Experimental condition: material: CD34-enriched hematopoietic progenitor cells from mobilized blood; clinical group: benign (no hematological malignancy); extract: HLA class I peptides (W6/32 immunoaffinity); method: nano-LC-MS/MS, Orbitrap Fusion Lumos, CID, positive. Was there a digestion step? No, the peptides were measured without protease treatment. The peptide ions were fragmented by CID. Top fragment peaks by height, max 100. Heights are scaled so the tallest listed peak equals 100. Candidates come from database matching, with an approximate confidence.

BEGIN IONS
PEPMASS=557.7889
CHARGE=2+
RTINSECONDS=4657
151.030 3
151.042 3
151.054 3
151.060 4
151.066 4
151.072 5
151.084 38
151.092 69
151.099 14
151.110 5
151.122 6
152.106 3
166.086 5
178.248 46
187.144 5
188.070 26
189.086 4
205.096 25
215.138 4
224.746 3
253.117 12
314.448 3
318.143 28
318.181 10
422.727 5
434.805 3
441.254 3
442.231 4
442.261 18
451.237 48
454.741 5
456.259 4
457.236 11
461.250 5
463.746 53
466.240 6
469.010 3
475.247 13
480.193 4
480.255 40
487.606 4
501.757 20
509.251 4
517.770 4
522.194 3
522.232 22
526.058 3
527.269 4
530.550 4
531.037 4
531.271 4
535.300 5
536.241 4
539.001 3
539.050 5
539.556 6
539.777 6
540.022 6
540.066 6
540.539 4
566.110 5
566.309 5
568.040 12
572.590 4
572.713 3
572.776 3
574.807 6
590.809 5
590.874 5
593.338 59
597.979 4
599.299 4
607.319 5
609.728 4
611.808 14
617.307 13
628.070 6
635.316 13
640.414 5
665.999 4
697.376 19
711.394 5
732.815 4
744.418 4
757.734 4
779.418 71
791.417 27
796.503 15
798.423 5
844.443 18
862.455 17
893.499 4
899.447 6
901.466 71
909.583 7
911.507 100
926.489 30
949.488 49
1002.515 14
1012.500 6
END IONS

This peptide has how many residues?
Residue count: 9.

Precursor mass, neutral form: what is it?
1113.563 Da, i.e. (m/z − 1.00728) × 2.

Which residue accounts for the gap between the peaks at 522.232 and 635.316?
The interval measures 113.084 and matches leucine or isoleucine (L/I), residue mass 113.084.

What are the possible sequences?
STFWLRASF (99%)

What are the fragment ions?
166.086: y1; 189.086: b2; 253.117: y2; 318.143: b3-H2O; 422.727: b7-H2O 2+; 454.741: y7-H2O 2+; 463.746: y7 2+; 466.240: b8-H2O 2+; 475.247: b8 2+; 480.255: y4; 522.232: b4; 593.338: y5; 607.319: a5; 617.307: b5-H2O; 635.316: b5; 779.418: y6; 791.417: b6; 844.443: b7-H2O; 862.455: b7; 926.489: y7; 949.488: b8

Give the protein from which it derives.
Mitochondrial Rho GTPase 1 (RHOT1, Q8IXI2), residues 590 to 598.

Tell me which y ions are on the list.
y1, y2, y4, y5, y6 and y7.